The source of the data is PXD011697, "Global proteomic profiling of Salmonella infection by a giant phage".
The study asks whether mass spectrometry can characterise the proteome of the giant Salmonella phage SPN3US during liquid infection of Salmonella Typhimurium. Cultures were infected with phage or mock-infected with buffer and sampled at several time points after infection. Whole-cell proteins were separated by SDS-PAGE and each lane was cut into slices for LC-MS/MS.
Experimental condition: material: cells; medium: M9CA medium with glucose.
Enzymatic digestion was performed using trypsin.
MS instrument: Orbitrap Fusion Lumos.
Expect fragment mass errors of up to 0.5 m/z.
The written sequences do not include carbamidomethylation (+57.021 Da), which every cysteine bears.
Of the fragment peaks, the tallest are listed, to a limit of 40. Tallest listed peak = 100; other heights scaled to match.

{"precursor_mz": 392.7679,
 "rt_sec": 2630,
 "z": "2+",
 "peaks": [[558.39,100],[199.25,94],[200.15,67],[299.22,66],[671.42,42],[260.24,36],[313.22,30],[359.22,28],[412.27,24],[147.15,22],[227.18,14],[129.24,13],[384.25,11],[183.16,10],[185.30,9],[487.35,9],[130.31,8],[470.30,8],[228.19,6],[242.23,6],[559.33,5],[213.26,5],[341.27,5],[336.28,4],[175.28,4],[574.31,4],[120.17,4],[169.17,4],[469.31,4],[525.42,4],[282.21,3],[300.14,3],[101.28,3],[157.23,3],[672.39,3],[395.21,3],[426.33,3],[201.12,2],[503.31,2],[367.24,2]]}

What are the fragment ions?
147.15  y1
260.24  y2
359.22  y3
487.35  y4
558.39  y5
671.42  y6
336.28  y6(2+)
227.18  b2
426.33  b4
525.42  b5
129.24  y1-18
242.23  y2-18
341.27  y3-18
469.31  y4-18
470.30  y4-17
199.25  a2
559.33  y5 13C
672.39  y6 13C

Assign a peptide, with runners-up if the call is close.
IIAQVLK
ID confidence: 99%

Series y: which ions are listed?
y1, y2, y3, y4, y5 and y6.

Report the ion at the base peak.
You are looking at y5 at m/z 558.39, which corresponds to the last 5 residues (AQVLK), charge 1+.